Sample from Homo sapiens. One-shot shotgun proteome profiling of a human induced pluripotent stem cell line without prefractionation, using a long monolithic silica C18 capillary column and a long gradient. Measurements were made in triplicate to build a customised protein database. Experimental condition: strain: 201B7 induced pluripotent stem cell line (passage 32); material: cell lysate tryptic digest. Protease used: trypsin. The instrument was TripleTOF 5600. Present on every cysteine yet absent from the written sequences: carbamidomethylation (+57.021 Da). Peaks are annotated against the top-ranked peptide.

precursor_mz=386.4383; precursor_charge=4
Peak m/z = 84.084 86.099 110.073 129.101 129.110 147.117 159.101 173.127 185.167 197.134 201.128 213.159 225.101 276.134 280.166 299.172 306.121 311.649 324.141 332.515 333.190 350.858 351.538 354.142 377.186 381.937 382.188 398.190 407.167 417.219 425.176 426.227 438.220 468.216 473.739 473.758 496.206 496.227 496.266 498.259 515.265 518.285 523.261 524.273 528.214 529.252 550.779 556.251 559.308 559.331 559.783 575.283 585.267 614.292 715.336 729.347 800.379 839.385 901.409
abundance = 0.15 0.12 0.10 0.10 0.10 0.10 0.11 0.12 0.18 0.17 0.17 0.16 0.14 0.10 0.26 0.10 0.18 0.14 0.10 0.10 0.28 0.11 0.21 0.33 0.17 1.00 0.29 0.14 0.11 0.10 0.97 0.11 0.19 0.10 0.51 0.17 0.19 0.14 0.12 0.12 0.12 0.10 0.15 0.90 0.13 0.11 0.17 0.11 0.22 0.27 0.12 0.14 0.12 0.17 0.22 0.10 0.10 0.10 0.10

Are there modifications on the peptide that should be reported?
Nope.

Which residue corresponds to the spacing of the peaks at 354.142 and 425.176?
The observed gap, 71.034, agrees with the residue mass of alanine (A), 71.037.

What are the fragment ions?
y2 +WK = 333.19 | y6^2+ = 438.22 | y7^2+ +A = 473.74 | y8^2+ +T = 524.27 | y9^2+ +A = 559.78 | b2 +HS = 225.10 | b3 +E = 354.14 | b4 +A = 425.18 | b5 +A = 496.21 | y1-H2O = 129.10 | y8-H2O^2+ = 515.27 | y9-H2O^2+ = 550.78 | b4-H2O = 407.17 | b9-NH3^2+ = 468.22 | p-H2O^4+ = 381.94 | p-NH3^4+ = 382.19 | imm. H = 110.07

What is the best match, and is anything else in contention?
* HSEAATAQREEWK - 99%

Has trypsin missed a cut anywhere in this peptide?
1, on the C-terminal side of R9.